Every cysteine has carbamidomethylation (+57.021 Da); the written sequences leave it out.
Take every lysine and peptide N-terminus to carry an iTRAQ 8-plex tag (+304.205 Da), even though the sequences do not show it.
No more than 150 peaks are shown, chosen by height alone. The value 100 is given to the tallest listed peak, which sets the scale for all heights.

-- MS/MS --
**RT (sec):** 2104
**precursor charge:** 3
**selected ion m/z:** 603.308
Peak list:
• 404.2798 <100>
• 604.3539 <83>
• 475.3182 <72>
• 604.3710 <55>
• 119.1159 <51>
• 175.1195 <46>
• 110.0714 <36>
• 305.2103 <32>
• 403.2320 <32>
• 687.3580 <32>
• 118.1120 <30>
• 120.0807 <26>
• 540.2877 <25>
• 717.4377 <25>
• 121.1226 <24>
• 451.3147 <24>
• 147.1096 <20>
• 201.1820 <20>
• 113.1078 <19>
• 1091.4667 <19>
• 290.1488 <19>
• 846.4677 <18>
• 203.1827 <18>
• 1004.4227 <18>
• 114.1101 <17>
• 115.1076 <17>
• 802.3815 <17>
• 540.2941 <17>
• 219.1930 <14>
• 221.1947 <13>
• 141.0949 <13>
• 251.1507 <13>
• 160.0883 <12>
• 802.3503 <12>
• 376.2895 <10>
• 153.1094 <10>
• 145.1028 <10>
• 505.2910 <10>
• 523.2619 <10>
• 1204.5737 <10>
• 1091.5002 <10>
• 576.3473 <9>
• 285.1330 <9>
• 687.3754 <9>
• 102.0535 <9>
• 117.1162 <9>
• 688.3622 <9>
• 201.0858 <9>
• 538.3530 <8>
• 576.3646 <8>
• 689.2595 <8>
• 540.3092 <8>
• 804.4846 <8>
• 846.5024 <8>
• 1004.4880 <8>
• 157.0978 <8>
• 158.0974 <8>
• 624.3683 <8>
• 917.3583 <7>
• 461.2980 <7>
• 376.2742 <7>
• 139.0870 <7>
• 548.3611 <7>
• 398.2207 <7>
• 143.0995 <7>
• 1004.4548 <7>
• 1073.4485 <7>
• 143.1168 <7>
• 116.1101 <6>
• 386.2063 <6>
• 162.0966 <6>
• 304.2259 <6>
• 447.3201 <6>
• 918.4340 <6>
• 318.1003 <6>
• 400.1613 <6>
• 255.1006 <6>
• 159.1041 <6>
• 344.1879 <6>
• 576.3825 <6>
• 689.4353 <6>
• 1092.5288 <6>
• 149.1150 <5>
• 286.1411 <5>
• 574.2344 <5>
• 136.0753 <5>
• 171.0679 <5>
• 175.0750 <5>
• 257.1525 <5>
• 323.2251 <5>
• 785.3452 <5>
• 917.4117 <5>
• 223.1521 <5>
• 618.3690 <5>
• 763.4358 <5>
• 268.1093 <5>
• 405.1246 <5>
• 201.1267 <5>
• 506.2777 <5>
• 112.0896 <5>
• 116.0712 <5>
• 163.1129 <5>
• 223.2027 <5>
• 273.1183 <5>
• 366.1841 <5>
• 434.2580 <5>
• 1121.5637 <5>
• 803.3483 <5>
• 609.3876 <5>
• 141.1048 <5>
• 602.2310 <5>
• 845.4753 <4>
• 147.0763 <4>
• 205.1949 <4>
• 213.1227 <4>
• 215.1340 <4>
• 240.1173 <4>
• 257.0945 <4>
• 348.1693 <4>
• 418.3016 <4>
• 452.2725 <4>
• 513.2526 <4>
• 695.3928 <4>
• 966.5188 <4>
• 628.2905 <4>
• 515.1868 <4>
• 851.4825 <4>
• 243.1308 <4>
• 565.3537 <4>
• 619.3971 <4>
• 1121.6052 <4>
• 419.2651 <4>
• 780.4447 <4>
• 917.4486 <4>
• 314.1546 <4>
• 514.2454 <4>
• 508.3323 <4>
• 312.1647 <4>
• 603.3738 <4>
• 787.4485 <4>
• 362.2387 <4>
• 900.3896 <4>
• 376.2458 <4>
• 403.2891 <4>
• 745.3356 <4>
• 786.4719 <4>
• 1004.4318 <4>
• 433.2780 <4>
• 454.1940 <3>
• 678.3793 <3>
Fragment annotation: imm. E 102.0535, imm. H 110.0714, reporter ion 113.1078, reporter ion 114.1101, reporter ion 115.1076, reporter ion 116.1101, reporter ion 117.1162, reporter ion 118.1120, reporter ion 119.1159, reporter ion 121.1226, y1 175.1195, int(AE) 201.0858, int(HL) 251.1507, y2-NH3 273.1183, int(FH) 285.1330, y2 290.1488, tag ion 305.2103, y5²⁺ 344.1879, a1 376.2895, y3-NH3 386.2063, int(FHL) 398.2207, int(DFH) 400.1613, y3 403.2320, b1 404.2798, int(SSDD) 405.1246, a2 447.3201, b2 475.3182, int(DDFH) 515.1868, y4-NH3 523.2619, y4 540.2877, a3 576.3646, y5 687.3580, y5 iso1 688.3622, b4 717.4377, y6-NH3 785.3452, b5-H2O 786.4719, y6 802.3815, b5 804.4846, y7-NH3 900.3896, y7 917.4117, y8 1004.4548, y9-H2O 1073.4485, y9 1091.4667, b8 1121.5637, y10 1204.5737
Candidates:
* VAELSSDDFHLDR [0.99]
Bonds covered: 12 of 12
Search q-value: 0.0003
Protein: Golgi apparatus protein 1 (Glg1, Q61543)
Organism: Mus musculus
Observed mass: 1806.902 Da
Residues the ladder does not order: none

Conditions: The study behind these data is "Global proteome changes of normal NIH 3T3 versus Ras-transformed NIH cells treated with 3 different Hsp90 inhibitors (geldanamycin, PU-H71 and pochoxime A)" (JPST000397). Source organism: Mus musculus. Sample details: material: cultured fibroblast cells; time: 24 h treatment; medium: DMEM with 10% fetal bovine serum; mixed in run: normal NIH-3T3 and Ras-transformed NIH-3T3 cells treated with vehicle (DMSO), geldanamycin, PU-H71 or pochoxime A. Enzymatic digestion was performed using trypsin. Spectra were acquired on TripleTOF 5600.